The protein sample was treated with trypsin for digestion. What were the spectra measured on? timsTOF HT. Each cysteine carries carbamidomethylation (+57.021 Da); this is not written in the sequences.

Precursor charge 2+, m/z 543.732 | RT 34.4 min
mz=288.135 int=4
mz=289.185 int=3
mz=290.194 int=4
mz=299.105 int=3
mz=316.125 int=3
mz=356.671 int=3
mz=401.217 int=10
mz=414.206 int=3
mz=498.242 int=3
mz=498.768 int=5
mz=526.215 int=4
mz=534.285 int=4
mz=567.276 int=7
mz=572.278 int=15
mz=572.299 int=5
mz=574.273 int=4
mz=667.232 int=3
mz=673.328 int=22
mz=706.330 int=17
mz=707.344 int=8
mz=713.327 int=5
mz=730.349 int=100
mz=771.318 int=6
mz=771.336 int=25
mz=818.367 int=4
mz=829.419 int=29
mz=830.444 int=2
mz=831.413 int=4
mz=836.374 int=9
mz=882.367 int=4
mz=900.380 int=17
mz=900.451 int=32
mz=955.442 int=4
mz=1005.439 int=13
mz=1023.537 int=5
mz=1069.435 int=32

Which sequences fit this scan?
WEGM[Oxidation]YDAAK (99%)

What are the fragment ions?
771.336 [y7], 900.380 [y8], 836.374 [y8-CH4SO], 567.276 [y5], 288.135 [a2], 882.367 [y8-H2O], 289.185 [y3], 316.125 [b2]
Looks chimeric with: AIAVGTGNPER, 2+, precursor 542.79. Ions: 401.217 [y3], 572.278 [y5], 673.328 [y6], 730.349 [y7], 829.419 [y8], 900.451 [y9]